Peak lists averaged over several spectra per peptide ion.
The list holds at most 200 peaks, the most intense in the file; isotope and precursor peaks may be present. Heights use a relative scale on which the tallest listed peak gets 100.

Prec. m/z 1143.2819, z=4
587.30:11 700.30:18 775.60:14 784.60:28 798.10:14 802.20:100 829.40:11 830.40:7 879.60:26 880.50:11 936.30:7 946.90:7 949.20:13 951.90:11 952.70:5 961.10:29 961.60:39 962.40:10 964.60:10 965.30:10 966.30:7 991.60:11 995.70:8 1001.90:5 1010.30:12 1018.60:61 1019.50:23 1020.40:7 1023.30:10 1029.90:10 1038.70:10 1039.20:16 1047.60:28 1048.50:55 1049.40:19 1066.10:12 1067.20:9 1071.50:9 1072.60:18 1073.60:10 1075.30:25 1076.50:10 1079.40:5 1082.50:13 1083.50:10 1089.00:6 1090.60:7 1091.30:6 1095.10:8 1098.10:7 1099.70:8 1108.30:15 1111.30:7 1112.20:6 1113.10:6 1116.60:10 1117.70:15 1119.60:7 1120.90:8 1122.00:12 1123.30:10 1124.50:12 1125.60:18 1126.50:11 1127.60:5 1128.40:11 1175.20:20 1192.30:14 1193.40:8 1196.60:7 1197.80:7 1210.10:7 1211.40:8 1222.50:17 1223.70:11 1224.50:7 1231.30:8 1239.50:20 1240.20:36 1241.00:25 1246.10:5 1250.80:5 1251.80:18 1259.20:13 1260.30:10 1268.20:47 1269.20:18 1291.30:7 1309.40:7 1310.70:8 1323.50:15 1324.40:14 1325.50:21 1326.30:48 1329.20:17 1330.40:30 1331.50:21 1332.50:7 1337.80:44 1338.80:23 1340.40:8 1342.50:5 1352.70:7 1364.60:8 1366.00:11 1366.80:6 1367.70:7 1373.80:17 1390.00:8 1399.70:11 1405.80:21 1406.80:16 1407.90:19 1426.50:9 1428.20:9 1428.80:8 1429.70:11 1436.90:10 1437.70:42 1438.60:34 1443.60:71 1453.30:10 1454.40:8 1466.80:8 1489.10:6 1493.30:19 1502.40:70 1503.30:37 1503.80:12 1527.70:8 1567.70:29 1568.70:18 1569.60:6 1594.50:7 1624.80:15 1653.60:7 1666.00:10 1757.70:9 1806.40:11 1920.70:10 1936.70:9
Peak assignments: y5 587.30, y6 +L 700.30, y7 +E 829.40, y9 +DM 1075.30, y10 +F 1222.50, y11 +T 1323.50, y13 +PF 1567.70, y22++ 1268.20, y23++ +D 1325.50, b9 964.60, b13 1466.80, b14++ +Q 798.10, b15 +Y 1757.70, b15++ 879.60, b16++ +Y 961.10, b17++ +D 1018.60, b19++ +PT 1117.70, b20++ +D 1175.20, b21++ +E 1239.50, b25++ 1437.70, b26++ +E 1502.40, b25-H2O++ 1428.80, a11 1196.60, b23++ or b12 1337.80, y7 13C 830.40, y9 13C 1076.50, y10 13C 1223.70, y11 13C 1324.40, y13 13C 1568.70
Best hit: ITVEEALAHPYLEQYYDPTDEPVAEEPFTFDMELDDLPK [0.99]
PTMs: none
Elemental formula: C208H301N43O71S
Calculated mass: 4569.0985 Da
Backbone bonds with an ion: 17 of 38
Protein match: Mitogen-activated protein kinase 3 (Mapk3, P21708)
Location: 320-358
Protein's organism: Rattus norvegicus
Order taken from the database: I1-H9, P10-E13, P18-T19, P22-E25, P27-F28, D31-M32, D35-K39

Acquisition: The sample was prepared from Rattus norvegicus. The peptide ions were fragmented by CID. Fragment m/z values are accurate only to about 0.5.